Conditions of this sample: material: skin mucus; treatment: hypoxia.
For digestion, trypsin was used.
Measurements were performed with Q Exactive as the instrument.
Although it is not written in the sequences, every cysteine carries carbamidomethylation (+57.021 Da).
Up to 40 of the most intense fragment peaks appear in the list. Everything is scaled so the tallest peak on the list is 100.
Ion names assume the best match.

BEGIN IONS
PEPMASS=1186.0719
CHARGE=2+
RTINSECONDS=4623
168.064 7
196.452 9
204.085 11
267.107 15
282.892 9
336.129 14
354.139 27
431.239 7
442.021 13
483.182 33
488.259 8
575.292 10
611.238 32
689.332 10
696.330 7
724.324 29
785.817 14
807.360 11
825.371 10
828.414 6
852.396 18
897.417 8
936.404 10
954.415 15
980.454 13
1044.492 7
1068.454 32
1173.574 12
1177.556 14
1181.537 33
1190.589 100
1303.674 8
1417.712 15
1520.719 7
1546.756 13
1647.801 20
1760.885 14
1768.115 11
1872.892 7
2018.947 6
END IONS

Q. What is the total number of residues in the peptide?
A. The peptide is 20 residues long.

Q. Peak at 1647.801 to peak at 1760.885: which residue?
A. Observed 113.084, residue mass 113.084, matched to leucine or isoleucine (L/I).

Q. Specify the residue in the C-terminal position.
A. K, lysine.

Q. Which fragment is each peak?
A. 431.24 [y3 +HFK]; 488.26 [y4 +G]; 575.29 [y5 +S]; 689.33 [y6 +N]; 852.40 [y7 +Y]; 980.45 [y8 +Q]; 1190.59 [y10 +PI]; 1303.67 [y11 +I]; 1417.71 [y12 +N]; 1546.76 [y13 +E]; 1647.80 [y14 +T]; 1760.89 [y15 +L]; 354.14 [b3 +SEH]; 483.18 [b4 +E]; 611.24 [b5 +Q]; 724.32 [b6 +L]; 825.37 [b7 +T]; 954.42 [b8 +E]; 1068.45 [b9 +N]; 1181.54 [b10 +I]; 1173.57 [y10-NH3]; 336.13 [b3-H2O]; 807.36 [b7-H2O]; 936.40 [b8-H2O]; 696.33 [a6]; 1177.56 [precursor-NH3(2+)]; 267.11 [int EH]

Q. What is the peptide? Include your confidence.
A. {"SEHEQLTENIPIQYNSGHFK": "confident, 99%"}

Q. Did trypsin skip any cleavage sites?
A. Missed sites: 0.

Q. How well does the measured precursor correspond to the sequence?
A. Calc. m/z 1186.0693, error +2.2 ppm.